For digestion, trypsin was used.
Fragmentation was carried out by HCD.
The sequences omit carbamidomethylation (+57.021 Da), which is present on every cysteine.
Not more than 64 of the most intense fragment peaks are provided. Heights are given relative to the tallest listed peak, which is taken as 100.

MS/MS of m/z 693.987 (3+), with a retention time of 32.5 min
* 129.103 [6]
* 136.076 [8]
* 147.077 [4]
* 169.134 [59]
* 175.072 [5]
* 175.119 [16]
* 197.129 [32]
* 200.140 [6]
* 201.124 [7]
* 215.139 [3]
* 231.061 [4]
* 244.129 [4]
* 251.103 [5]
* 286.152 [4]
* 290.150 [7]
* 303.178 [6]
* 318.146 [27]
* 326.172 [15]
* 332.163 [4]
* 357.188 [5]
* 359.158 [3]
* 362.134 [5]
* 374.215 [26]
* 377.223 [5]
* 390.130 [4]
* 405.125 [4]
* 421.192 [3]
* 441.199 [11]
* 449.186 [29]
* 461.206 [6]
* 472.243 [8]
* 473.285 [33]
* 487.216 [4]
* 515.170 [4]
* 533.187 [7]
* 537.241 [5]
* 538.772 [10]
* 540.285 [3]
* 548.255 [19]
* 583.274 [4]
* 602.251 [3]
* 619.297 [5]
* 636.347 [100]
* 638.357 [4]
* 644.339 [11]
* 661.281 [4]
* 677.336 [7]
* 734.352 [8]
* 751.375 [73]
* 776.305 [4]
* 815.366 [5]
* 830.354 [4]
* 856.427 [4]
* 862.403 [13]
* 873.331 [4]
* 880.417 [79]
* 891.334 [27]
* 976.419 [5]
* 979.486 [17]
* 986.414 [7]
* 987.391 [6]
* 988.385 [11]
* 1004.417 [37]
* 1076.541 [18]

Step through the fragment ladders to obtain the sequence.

The precursor at m/z 693.987, charge 3+, has a neutral mass of 2078.939 Da.

y ladder, starting at 19.018 for water plus a proton, read from the C-terminus:
y1 175.119: +156.101 = R
y2 303.178: +128.059 = Q
y3 374.215: +71.037 = A
y4 473.285: +99.070 = V
y5 636.347: +163.062 = Y
y6 751.375: +115.028 = a gap consistent with D
y7 880.417: +129.042 = E
y8 979.486: +99.069 = V
y9 1076.541: +97.055 = P
Final y -> MH+: 1003.41 = a stretch of undetermined residues

b series read N-terminus first; origin at a proton (1.007):
b2 175.072: +174.065 = a gap consistent with S + S
b4 405.125: +230.053 = a gap consistent with D + D
b5 533.187: +128.062 = Q
b6 661.281: +128.094 = K
b7 776.305: +115.024 = D
b8 891.334: +115.029 = D
b9 1004.417: +113.083 = L/I

Result: [174.065 Da][230.053 Da]QKDDLPVE[115.028 Da]YVAQR, incomplete where a mass is shown. L stands for leucine or isoleucine, which have the same mass.

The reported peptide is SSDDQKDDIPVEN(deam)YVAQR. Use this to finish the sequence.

Gap 174.065 -> SS (174.064)
Gap 230.053 -> DD (230.054)
Gap 115.028 -> N(deam) (115.027)
The peptide's calculated mass is 2078.939 Da.

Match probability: 99%
Fragment matches: 136.076 (imm. Y) | 147.077 (a2) | 169.134 (int(PV-CO)) | 175.072 (b2) | 175.119 (y1) | 197.129 (int(PV)) | 231.061 (int(DD)) | 244.129 (int(KD)) | 286.152 (y2-NH3) | 303.178 (y2) | 326.172 (int(DIP)) | 357.188 (y3-NH3) | 359.158 (int(KDD)) | 374.215 (y3) | 405.125 (b4) | 441.199 (int(DDIP)) | 472.243 (int(KDDI)) | 473.285 (y4) | 487.216 (int(DDQK)) | 515.170 (b5-H2O) | 533.187 (b5) | 538.772 (y9^2) | 636.347 (y5) | 661.281 (b6) | 734.352 (y6-NH3) | 751.375 (y6) | 776.305 (b7) | 862.403 (y7-H2O) | 873.331 (b8-H2O) | 880.417 (y7) | 891.334 (b8) | 976.419 (a9) | 979.486 (y8) | 986.414 (b9-H2O) | 987.391 (b9-NH3) | 1004.417 (b9) | 1076.541 (y9)